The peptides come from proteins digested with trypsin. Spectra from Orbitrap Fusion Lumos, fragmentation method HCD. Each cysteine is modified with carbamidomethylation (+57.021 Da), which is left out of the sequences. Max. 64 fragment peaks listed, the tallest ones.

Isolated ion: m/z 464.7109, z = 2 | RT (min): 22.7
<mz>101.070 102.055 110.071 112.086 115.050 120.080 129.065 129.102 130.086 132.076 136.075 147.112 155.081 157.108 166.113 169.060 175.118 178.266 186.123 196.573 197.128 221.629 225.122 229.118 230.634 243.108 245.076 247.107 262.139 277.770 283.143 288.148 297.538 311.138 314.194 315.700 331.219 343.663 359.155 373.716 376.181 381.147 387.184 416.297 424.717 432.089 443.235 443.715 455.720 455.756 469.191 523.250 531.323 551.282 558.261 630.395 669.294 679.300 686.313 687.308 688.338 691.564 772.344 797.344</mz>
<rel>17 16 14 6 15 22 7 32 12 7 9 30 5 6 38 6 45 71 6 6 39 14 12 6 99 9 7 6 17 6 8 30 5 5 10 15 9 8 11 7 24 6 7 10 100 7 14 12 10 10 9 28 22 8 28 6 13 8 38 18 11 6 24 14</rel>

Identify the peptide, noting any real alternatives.
* GGQYFNDK: secure

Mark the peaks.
{"101.070": "immonium Q", "115.050": "b2+", "120.080": "immonium F", "129.102": "y1-H2O+", "130.086": "y1-NH3+", "136.075": "immonium Y", "147.112": "y1+", "243.108": "b3+", "262.139": "y2+", "343.663": "y5++", "359.155": "y3-NH3+", "376.181": "y3+", "523.250": "y4+", "686.313": "y5+", "797.344": "y6-NH3+"}

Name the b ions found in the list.
b2 and b3.